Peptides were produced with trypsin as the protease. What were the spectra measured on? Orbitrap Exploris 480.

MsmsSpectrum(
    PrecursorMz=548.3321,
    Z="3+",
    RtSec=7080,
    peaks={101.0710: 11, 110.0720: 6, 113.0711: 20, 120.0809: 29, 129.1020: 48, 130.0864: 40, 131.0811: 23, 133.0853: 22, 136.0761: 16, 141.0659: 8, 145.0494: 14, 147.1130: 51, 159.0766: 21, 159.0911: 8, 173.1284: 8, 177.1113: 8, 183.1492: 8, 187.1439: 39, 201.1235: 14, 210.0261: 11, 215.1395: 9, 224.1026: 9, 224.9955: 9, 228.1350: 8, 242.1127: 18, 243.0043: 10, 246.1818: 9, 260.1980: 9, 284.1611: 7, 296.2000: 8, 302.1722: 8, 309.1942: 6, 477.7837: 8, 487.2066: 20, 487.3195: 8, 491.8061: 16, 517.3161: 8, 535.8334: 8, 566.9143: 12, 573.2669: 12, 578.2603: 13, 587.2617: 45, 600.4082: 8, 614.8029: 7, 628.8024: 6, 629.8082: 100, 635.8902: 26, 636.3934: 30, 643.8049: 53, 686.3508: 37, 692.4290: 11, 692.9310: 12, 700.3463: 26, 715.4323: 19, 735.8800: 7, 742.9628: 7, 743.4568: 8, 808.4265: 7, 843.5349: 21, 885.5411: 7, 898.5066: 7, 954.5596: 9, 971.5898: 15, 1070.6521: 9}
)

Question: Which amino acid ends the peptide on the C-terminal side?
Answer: K, that is, lysine.

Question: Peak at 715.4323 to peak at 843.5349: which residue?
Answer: The step is 128.1026; lysine (K) has residue mass 128.0950 and matches it.

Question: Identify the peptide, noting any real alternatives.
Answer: GTTLSLVQKDINLLK - 0.99

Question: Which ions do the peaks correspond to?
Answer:
101.0710  Q immonium
129.1020  y1-H2O+
130.0864  y1-NH3+
131.0811  a2+
141.0659  b2-H2O+
147.1130  y1+
159.0766  b2+
187.1439  y3++
242.1127  b3-H2O+
260.1980  y2+
284.1611  int. TLS-H2O
302.1722  int. TLS
477.7837  y8-NH3++
487.3195  y4+
535.8334  y9++
600.4082  y5+
635.8902  y11++
636.3934  y11++ isotope
692.4290  y12++
692.9310  y12++ isotope
715.4323  y6+
742.9628  y13++
843.5349  y7+
954.5596  y8-NH3+
971.5898  y8+
1070.6521  y9+

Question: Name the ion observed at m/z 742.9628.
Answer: For m/z 742.9628, the assignment is y13++: the last 13 residues (TLSLVQKDINLLK), charge 2+.

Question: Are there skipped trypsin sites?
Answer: Cleavage did not occur after K9; the total is 1.

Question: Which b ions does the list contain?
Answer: b2.

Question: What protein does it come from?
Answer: Single-stranded DNA-binding protein RIM1, mitochondrial (RIM1, P32445), residues 103 to 117.